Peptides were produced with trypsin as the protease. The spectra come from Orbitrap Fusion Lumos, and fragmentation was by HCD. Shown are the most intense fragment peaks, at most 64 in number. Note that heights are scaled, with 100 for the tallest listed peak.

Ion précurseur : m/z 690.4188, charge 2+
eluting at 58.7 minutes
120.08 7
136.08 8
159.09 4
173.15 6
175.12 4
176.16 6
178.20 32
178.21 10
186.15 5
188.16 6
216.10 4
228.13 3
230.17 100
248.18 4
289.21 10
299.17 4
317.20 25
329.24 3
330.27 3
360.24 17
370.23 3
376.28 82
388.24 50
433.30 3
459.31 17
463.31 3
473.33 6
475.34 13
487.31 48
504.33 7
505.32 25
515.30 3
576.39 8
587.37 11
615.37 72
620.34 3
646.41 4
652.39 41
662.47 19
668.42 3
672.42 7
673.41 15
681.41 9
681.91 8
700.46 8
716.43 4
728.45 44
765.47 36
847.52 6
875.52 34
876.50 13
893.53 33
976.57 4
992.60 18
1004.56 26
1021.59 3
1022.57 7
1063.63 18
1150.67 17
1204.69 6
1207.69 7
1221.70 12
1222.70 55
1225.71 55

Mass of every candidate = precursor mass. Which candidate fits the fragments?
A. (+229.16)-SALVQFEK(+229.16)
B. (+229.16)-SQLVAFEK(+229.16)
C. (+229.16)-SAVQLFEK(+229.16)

Choice C ((+229.16)-SAVQLFEK(+229.16)). Matching the b and y ions to the spectrum gives 10 for A, 8 for B and 14 for C.

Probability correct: 99%
Peak labels:
  376.28 y1
  505.32 y2
  652.39 y3
  765.47 y4
  893.53 y5
  992.60 y6
  1063.63 y7
  317.20 b1
  388.24 b2
  487.31 b3
  615.37 b4
  728.45 b5
  875.52 b6
  1004.56 b7
  876.50 y5-NH3
  370.23 b2-H2O
  289.21 a1
  360.24 a2
  459.31 a3
  587.37 a4
  700.46 a5
  847.52 a6
  976.57 a7
  681.41 precursor-H2O++
  681.91 precursor-NH3++
  228.13 int(VQ)
  299.17 int(AVQ)
  120.08 F immonium
  230.17 intact tag